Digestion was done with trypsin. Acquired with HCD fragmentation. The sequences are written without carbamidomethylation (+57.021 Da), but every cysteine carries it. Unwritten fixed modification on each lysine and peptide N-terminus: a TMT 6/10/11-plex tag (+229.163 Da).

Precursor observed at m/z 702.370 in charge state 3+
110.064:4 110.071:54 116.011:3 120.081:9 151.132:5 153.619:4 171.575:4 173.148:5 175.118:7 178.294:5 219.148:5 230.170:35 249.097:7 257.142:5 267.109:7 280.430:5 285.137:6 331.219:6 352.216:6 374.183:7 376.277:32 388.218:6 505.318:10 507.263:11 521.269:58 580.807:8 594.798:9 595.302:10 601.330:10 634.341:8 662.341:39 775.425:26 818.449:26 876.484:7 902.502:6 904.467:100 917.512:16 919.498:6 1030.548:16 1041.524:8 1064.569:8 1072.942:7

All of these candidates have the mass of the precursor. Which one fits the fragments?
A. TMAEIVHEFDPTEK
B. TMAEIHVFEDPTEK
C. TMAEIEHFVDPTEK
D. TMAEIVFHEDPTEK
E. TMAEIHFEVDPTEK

Select C (TMAEIEHFVDPTEK).

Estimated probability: 99%
Fragment ions:
904.47 b_6
521.27 b_7(2+)
110.07 immonium H
662.34 b_4
230.17 whole tag
376.28 y_1
775.43 b_5
818.45 y_5
917.51 y_6
595.30 b_8(2+) M+1
505.32 y_2
601.33 y_8(2+)
120.08 immonium F
594.80 b_8(2+)
1064.57 y_7
1041.52 b_7
634.34 a_4
267.11 internal EH
249.10 internal EH-18
285.14 internal HF
331.22 b_1
352.22 y_4(2+)
257.14 internal HF-28